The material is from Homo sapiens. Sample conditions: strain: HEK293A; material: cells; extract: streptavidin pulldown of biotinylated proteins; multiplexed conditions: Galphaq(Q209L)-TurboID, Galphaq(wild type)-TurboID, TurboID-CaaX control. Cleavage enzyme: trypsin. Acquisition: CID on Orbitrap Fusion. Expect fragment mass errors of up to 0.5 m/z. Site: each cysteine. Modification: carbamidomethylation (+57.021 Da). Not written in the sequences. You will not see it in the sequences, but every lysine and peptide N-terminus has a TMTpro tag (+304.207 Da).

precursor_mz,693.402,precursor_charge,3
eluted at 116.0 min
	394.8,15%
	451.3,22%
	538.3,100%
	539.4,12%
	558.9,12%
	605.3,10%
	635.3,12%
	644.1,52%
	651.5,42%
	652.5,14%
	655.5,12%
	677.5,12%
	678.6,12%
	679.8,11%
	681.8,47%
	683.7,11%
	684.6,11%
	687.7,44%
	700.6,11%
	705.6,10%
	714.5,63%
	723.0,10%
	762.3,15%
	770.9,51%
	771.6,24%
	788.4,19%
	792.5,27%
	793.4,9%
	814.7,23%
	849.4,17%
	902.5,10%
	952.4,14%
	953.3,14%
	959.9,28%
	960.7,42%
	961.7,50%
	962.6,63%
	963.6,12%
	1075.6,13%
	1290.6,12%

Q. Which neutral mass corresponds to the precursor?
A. Using (m/z − 1.00728) × 3, the mass is 2077.184 Da.

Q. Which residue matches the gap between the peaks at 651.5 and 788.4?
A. The spacing comes out at 136.9. That corresponds to histidine (H), residue mass 137.1.

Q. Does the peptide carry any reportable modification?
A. No, none to report.

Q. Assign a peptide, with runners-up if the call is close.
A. MLQDGILTNHLSK
How sure: near certain, 99%
Other contenders: none close

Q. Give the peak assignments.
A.
538.3,y2
714.5,b10 2+
962.6,b6
644.1,y9 2+
770.9,b11 2+
687.7,prec-H2O 3+
651.5,y3
792.5,b4
814.7,b12 2+
451.3,y1
788.4,y4
849.4,b5
394.8,y4 2+
652.5,y3 13C
1075.6,b7
539.4,y2 13C
963.6,b6 13C
1290.6,b9
558.9,y7 2+
677.5,b3
705.6,b10-H2O 2+
902.5,y5
793.4,b4 13C

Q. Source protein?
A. Ankyrin repeat domain-containing protein 26 (ANKRD26, Q9UPS8), residues 873 to 885.

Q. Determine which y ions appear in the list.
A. y1, y2, y3, y4, y5, y7 and y9.